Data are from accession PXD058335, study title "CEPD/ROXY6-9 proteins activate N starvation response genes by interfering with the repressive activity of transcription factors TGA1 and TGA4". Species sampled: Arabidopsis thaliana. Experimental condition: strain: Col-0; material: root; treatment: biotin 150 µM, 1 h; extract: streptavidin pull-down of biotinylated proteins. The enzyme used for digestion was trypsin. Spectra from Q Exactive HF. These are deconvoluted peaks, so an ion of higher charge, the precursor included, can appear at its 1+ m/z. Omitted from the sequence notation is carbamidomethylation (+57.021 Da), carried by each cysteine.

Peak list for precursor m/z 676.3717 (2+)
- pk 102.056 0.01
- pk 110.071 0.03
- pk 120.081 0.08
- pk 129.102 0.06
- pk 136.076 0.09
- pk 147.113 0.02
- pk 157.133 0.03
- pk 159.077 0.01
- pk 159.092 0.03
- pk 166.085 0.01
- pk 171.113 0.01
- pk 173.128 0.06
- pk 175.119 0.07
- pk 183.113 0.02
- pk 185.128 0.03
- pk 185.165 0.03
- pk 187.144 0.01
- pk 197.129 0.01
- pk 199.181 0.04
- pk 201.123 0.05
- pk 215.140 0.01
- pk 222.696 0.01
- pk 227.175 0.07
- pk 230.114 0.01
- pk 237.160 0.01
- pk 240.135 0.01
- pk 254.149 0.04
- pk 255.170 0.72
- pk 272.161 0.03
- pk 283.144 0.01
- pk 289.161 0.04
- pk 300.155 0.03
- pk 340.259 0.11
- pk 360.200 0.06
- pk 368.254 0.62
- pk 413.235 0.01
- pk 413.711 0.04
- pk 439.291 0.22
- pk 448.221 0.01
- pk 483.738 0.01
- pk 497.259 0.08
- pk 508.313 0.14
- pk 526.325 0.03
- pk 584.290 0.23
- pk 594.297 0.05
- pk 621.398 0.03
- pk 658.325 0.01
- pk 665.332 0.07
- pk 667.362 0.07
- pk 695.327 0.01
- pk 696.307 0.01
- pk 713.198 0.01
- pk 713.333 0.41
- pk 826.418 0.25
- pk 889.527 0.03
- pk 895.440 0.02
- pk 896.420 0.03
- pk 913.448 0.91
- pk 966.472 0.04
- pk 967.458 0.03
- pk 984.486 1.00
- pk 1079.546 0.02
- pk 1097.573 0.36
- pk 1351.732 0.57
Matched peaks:
y1 175.119
y2 289.161
y3 360.200
y4 497.259
y5 584.290
y6 713.333
y7 826.418
y7(2+) 413.711
y8 913.448
y9 984.486
y10 1097.573
b2 255.170
b3 368.254
b4 439.291
b5 526.325
y6-H2O 695.327
y6-NH3 696.307
y8-H2O 895.440
y8-NH3 896.420
y8-H2O(2+) 448.221
y9-H2O 966.472
y9-NH3 967.458
y9-H2O(2+) 483.738
b2-H2O 237.160
b5-H2O 508.313
b6-H2O 621.398
a2 227.175
a3 340.259
precursor-H2O(2+) 667.362
precursor 1351.732
int LA-CO 157.133
int AS 159.077
int SI-CO 173.128
int SI-H2O 183.113
int LA 185.128
int SI 201.123
int LAS-H2O 254.149
int LAS 272.161
E immonium 102.056
H immonium 110.071
Best candidate: [+27.9949]-ILLASIESHANR
Conf.: 0.90
Alternative assignments: none in contention
Modifications: formylation on the N-terminus
Calculated monoisotopic mass: 1350.7256 Da
Precursor mass error: +2.4 ppm
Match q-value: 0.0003
Order not shown by the fragments: I1-L2